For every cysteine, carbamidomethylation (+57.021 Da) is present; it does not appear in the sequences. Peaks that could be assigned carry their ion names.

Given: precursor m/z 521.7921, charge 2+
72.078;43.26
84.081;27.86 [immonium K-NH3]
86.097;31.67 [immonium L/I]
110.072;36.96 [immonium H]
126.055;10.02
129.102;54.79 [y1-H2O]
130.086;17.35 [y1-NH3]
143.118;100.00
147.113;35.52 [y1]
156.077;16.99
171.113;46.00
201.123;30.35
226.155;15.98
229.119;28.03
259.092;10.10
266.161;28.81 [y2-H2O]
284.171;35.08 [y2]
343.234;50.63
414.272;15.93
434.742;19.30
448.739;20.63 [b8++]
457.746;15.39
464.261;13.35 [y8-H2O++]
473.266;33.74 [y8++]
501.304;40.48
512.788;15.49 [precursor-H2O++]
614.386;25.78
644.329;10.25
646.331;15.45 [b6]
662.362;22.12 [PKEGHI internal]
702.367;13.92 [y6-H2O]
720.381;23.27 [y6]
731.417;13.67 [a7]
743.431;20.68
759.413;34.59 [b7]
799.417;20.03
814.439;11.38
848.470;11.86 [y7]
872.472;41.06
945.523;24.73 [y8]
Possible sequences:
1. PPKEGHIHK (confident, 99%)
PTMs: none
Chemical formula: C47H75N15O12
Calculated monoisotopic mass: 1041.5720 Da
Share of listed intensity explained: 47%
Bond coverage: 6 of 8
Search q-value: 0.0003
Source protein: Uncharacterized protein (SMACR_00711, A0A8S8ZSX0)
Protein positions: 21-29
Species: Sordaria macrospora
Termini: one end was not made by the enzyme
Stretches of unproven order: E4-H6

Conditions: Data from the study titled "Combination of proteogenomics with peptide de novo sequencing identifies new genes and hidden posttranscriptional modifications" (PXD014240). Biological source: Sordaria macrospora. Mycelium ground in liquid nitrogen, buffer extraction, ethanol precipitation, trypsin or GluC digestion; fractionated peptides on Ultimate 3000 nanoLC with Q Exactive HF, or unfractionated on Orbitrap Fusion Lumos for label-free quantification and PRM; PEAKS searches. Conditions of this sample: strain: R19027 (wild type); genotype: wild type; genome: PRJNA391581; material: mycelium; time: 7 days; medium: BMM liquid medium; method: trypsin digestion, pH 8. Proteins were cut into peptides with trypsin.